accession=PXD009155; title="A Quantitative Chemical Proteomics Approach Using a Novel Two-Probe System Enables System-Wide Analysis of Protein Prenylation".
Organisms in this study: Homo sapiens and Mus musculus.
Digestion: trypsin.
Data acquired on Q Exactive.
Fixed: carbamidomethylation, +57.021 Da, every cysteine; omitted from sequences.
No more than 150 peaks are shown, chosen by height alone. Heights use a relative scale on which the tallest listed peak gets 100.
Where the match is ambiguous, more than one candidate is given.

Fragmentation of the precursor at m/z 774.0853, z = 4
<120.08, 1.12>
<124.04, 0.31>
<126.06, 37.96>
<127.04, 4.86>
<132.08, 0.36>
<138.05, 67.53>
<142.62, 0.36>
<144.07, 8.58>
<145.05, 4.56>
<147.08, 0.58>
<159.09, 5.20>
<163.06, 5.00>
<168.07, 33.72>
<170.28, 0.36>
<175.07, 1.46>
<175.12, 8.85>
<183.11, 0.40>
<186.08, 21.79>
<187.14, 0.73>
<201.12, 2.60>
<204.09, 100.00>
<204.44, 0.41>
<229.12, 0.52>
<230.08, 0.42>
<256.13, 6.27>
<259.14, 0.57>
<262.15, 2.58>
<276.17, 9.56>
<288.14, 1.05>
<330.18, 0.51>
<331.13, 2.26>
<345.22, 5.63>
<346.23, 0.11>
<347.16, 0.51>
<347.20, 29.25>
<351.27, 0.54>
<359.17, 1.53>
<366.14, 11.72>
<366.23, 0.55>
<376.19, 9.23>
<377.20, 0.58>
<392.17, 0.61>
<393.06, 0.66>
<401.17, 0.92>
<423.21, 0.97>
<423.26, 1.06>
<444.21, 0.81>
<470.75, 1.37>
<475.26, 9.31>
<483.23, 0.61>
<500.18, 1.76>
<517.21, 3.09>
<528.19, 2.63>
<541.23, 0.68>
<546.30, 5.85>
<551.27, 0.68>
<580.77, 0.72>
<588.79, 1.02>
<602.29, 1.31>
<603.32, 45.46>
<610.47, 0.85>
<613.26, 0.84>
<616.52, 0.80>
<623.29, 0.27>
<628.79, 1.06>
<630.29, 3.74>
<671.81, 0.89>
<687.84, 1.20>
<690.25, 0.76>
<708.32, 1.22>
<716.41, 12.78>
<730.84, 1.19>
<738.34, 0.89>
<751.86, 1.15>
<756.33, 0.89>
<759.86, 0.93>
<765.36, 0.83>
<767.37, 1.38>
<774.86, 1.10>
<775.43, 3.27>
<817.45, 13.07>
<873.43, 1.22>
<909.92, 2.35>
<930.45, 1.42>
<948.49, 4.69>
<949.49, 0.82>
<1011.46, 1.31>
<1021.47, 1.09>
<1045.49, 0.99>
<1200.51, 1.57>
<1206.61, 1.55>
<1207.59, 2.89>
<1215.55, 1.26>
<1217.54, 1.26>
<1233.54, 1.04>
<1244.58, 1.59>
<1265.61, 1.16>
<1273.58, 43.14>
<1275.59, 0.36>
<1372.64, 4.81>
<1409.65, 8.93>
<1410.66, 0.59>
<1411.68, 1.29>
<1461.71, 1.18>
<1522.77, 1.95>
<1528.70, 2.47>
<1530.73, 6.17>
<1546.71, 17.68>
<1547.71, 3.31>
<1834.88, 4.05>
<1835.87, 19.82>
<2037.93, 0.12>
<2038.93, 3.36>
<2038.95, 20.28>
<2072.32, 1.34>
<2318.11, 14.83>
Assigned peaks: 175.12 y1 +R | 262.15 y2 +S | 376.19 y3 +N | 475.26 y4 +V | 546.30 y5 +A | 603.32 y6 +G | 716.41 y7 +I | 817.45 y8 +T | 948.49 y9 +M | 288.14 b2 +WT | 517.21 b4 +ND | 630.29 b5 +L | 1233.54 b11 | 359.17 y3-NH3 | 1530.73 y15-H2O | 500.18 b4-NH3 | 1215.55 b11-H2O | 602.29 a5 | 138.05 HexNAc fragment oxonium | 144.07 HexNAc fragment oxonium | 168.07 HexNAc-2H2O oxonium | 186.08 HexNAc-H2O oxonium | 204.09 HexNAc oxonium | 366.14 HexHexNAc oxonium | 528.19 Hex2HexNAc oxonium | 1835.87 Y0 | 2038.95 Y1 | 201.12 DL-CO internal | 229.12 DL internal | 230.08 ND internal | 331.13 TND internal | 444.21 TNDL internal | 159.09 W immonium | 377.20 y3 isotope | 949.49 y9 isotope
Sequences that fit:
  WTNDLGSN[Glycan:HexNAc3Hex4]MTIGAVNSR: probable, 90%
Molecular formula: C124H201N27O62S; Calculated monoisotopic mass: 3092.3126 Da; Matched intensity: 62%; Bond coverage: 12 of 16; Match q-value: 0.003; Source protein: Avidin (AVD, P02701); Position in protein: 34-50; Order not fixed by the main ion series: W1-T2, N3-D4, G6-N8